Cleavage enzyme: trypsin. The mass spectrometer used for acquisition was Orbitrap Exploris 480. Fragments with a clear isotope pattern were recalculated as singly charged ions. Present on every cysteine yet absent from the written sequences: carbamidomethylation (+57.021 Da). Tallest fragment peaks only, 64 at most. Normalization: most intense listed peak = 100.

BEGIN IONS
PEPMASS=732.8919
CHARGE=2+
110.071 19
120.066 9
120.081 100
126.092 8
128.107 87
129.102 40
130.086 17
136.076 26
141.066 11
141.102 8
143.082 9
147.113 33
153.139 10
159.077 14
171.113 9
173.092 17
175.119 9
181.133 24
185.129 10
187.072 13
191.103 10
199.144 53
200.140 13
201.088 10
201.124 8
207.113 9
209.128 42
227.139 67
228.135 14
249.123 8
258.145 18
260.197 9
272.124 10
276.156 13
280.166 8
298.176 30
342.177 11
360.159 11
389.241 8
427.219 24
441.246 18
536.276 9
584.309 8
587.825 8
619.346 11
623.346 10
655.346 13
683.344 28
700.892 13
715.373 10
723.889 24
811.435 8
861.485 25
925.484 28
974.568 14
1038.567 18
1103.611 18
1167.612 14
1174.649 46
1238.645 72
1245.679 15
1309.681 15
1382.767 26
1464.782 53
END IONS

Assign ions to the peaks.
{"imm F": 120.081, "a1": 128.107, "y1-H2O": 129.102, "y1-NH3": 130.086, "internal AA": 143.082, "y1": 147.113, "internal AE-CO": 173.092, "a2": 199.144, "internal LN-CO": 200.140, "internal AE": 201.088, "b2-H2O": 209.128, "b2": 227.139, "internal LN": 228.135, "y2-H2O": 258.145, "internal AAE": 272.124, "y2": 276.156, "b3-H2O": 280.166, "b3": 298.176, "y3": 389.241, "b4": 427.219, "y4": 536.276, "y9^2+": 584.309, "y5-CH4SO": 619.346, "y11-CH4SO^2+": 623.346, "y11^2+": 655.346, "y5": 683.344, "p-CH4SO^2+": 700.892, "p-H2O^2+": 723.889, "y6": 811.435, "y7-CH4SO": 861.485, "y7": 925.484, "y8-CH4SO": 974.568, "y8": 1038.567, "y9-CH4SO": 1103.611, "y9": 1167.612, "y10-CH4SO": 1174.649, "y10": 1238.645, "y11-CH4SO": 1245.679, "y11": 1309.681, "p": 1464.782}

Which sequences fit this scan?
* (+42.01)-LAAELNKFM(+15.99)LEK, probability 85%

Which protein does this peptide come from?
Propionyl-CoA carboxylase alpha chain, mitochondrial (PCCA, P05165), residues 642 to 653.

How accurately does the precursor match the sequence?
-0.1 ppm, based on a calculated m/z of 732.8920.

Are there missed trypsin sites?
1 skipped, after K7.